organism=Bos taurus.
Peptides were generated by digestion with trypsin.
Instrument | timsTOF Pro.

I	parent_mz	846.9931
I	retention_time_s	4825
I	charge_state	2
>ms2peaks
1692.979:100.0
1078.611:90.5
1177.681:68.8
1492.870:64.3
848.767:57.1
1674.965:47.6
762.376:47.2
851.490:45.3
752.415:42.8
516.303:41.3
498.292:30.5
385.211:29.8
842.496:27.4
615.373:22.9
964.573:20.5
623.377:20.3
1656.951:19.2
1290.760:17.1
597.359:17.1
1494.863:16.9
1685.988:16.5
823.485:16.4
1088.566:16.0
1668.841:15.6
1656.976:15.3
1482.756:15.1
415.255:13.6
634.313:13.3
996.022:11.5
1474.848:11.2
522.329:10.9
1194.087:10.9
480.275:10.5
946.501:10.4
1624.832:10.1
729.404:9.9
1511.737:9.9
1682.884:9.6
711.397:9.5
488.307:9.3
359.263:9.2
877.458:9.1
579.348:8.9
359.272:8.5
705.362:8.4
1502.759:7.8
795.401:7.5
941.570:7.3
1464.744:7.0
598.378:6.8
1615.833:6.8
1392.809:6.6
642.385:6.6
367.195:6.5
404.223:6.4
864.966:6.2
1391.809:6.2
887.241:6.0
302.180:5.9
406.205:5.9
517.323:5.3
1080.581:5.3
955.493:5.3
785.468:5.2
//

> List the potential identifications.
TVTTLVNLVETYIVK - 0.99

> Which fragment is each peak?
1692.979 = precursor | 1078.611 = y9 | 1177.681 = y10 | 1492.870 = y13 | 851.490 = y7 | 752.415 = y6 | 516.303 = b5 | 498.292 = b5-H2O | 385.211 = b4-H2O | 842.496 = b8 | 615.373 = b6 | 964.573 = y8 | 623.377 = y5 | 1290.760 = y11 | 597.359 = b6-H2O | 415.255 = int(VTTL) | 1474.848 = y13-H2O | 522.329 = y4 | 729.404 = b7 | 711.397 = b7-H2O | 488.307 = a5 | 359.263 = y3 | 941.570 = b9 | 1392.809 = y12 13C | 1391.809 = y12

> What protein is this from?
BPI fold containing family A, member 2C (BSP30C, Q0PH99), residues 202 to 216.